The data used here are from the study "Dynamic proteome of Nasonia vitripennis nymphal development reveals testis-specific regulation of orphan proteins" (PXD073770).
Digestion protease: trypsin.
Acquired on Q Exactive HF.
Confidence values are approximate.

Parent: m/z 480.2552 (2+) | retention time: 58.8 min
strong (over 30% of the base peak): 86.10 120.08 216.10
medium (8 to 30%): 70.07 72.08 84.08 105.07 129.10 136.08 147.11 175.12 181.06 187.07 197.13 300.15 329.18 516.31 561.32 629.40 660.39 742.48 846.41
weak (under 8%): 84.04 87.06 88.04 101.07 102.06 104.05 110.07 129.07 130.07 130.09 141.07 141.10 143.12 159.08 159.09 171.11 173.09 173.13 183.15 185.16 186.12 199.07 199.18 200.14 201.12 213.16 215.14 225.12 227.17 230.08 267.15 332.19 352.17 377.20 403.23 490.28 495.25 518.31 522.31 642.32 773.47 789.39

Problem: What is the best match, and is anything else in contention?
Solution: IGFFYNAK (confidence 0.99)

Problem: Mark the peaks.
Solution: y1 147.11, y3 332.19, y4 495.25, y5 642.32, y6 789.39, y7 846.41, b2 171.11, y1-H2O 129.10, y1-NH3 130.09, y2-H2O 200.14, y2-NH3 201.12, a2 143.12, GFF internal 352.17, imm(K-NH3) 84.08, imm(L/I) 86.10, imm(N) 87.06, imm(F) 120.08, imm(Y) 136.08
Looks chimeric with: GELVALMAR (2+), giving y1 175.12, b2 187.07, b3 300.15, y3 377.20, y4 490.28, y5 561.32, y6 660.39, y7 773.47